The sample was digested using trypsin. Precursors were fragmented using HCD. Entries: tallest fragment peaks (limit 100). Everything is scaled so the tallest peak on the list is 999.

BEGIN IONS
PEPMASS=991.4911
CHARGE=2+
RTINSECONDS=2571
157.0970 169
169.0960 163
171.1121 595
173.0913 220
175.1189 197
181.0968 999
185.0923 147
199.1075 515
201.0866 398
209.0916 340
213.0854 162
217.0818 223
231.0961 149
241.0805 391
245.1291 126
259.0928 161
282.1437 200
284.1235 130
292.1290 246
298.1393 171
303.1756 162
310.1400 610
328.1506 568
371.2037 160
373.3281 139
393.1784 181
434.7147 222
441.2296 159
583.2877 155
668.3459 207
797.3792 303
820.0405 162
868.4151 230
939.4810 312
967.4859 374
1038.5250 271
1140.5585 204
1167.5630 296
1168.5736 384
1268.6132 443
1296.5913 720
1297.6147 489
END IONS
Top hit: VDRPAEEAVAEEPTEIVGA - 90%
Chemical formula: C84H136N22O33
Monoisotopic mass: 1980.9640 Da
Bond coverage: 6 of 18
Measured neutral mass: 1980.968 Da
Order not fixed by the main ion series: V1-R3, P4-E7, E12-A19
What each peak is: 371.2037 is b3, 797.3792 is b7, 868.4151 is b8, 967.4859 is b9, 1038.5250 is b10, 1167.5630 is b11, 298.1393 is internal PAE, 310.1400 is internal EPT-H2O, 328.1506 is internal EPT, 1168.5736 is b11 M+1